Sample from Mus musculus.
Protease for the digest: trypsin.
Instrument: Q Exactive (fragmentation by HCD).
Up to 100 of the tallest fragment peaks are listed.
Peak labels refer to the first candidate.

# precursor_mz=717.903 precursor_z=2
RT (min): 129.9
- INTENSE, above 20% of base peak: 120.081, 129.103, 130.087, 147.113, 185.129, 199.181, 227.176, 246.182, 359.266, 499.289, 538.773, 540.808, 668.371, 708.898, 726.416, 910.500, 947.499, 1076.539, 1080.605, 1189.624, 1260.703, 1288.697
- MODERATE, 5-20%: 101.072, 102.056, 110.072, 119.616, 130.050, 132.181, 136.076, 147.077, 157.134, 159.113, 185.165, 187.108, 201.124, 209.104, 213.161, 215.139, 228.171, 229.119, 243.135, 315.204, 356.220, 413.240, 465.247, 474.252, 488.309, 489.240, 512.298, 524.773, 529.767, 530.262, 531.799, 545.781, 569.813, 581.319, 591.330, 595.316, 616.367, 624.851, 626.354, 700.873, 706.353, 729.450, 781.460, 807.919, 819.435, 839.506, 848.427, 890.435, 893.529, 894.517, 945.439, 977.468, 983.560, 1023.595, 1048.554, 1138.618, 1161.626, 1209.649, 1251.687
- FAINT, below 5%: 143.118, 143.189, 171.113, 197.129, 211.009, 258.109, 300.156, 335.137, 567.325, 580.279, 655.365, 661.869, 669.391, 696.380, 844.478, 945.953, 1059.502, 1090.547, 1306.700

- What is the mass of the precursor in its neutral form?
  1433.791 Da, calculated as (m/z − 1.00728) × 2.

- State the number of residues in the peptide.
  Residues: 12.

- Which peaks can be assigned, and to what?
  147.113 (y1 +K); 246.182 (y2 +V); 359.266 (y3 +L); 488.309 (y4 +E); 616.367 (y5 +Q); 729.450 (y6 +I); 844.478 (y7 +D); 624.851 (y10++ +FTR); 668.371 (y11++ +S); 187.108 (b2 +VS); 591.330 (b5 +FTR); 706.353 (b6 +D); 819.435 (b7 +I); 947.499 (b8 +Q); 474.252 (b8++); 1076.539 (b9 +E); 538.773 (b9++); 1189.624 (b10 +L); 595.316 (b10++); 1288.697 (b11 +V); 129.103 (y1-H2O); 130.087 (y1-NH3); 228.171 (y2-H2O); 983.560 (y8-NH3); 465.247 (b8-H2O++); 529.767 (b9-H2O++); 530.262 (b9-NH3++); 159.113 (a2); 1161.626 (a10); 1260.703 (a11); 708.898 (p-H2O++); 185.165 (int(LV-CO)); 201.124 (int(DI-CO)); 213.161 (int(LV)); 215.139 (int(EL-CO)); 229.119 (int(DI)); 243.135 (int(EL)); 258.109 (int(QE)); 101.072 (imm. Q); 102.056 (imm. E); 120.081 (imm. F)

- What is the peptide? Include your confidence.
    VSFTRDIQELVK (confidence 99%)
Probable co-eluting peptide: LALDIEITTYRK (2+), giving 185.129 (b2); 413.240 (b4); 567.325 (y4); 655.365 (b6); 781.460 (y6); 910.500 (y7); 1138.618 (y9)